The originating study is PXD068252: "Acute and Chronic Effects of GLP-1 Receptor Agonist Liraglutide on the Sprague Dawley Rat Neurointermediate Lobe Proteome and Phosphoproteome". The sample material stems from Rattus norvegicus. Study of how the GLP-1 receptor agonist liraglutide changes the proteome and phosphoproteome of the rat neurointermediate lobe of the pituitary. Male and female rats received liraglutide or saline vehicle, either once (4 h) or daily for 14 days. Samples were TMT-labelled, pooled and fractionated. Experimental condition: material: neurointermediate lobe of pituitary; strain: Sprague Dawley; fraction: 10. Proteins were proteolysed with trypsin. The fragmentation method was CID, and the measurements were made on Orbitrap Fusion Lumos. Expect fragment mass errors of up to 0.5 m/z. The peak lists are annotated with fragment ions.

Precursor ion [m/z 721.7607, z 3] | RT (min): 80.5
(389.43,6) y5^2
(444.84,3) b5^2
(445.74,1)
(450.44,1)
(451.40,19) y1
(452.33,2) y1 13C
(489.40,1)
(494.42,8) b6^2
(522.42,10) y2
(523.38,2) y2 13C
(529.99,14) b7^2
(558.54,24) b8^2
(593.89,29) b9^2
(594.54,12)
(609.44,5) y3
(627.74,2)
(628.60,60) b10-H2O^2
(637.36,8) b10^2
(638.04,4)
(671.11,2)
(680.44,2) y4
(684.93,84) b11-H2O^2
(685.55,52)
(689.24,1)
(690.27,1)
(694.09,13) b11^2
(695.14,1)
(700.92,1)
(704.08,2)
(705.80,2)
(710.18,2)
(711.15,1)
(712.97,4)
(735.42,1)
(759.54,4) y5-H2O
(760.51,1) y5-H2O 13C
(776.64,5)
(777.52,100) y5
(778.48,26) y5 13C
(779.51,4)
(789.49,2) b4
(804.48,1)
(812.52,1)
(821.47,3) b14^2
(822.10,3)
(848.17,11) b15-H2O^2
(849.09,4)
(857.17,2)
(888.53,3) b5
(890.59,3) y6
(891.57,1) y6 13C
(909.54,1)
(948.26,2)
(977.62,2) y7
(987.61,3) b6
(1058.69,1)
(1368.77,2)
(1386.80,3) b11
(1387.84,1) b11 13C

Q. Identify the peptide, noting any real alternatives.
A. [TMTpro]-QQEVVVAGASLPASAK[TMTpro] - secure

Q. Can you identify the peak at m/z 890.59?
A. The peak at m/z 890.59 is y6: the last 6 residues (LPASAK), charge 1+.